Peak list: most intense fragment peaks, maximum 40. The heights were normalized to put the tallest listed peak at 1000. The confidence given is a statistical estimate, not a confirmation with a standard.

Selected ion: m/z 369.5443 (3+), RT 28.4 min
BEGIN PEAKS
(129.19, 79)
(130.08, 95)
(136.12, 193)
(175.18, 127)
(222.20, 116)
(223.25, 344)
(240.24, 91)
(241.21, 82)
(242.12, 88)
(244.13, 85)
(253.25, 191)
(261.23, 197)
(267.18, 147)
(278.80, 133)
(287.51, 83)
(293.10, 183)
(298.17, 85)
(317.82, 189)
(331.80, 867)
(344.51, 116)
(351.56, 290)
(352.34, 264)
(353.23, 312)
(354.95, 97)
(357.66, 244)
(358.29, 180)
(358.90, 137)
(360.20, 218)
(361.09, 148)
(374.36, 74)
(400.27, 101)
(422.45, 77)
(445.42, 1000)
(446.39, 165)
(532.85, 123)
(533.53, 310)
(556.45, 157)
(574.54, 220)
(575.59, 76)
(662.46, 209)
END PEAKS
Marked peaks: y2 +NK 261.23; y3 +L 374.36; y4 +A 445.42; y4²⁺ 223.25; y5 +E 574.54; b4 533.53; b4²⁺ 267.18; b5 +E 662.46; b5²⁺ 331.80; b2-NH3 240.24; b3-NH3 353.23; imm. Y 136.12; y4 M+1 446.39; y5 M+1 575.59
Matches:
- KQLYEALNK (confidence 99%)
Error: -1.9 ppm | Share of listed intensity explained: 53% | Cleavages seen: 4 of 8 | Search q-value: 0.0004 | Measured neutral mass: 1105.611 Da | Residues whose order the peaks leave open: K1-Y4, N8-K9

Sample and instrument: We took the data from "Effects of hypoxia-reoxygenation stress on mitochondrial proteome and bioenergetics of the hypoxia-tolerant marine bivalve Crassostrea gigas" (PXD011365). This sample is of Magallana gigas origin. Experimental condition: material: gill mitochondria. The proteins were cleaved with trypsin. The spectra were recorded with CID fragmentation. Fragment tolerance: 0.5 m/z.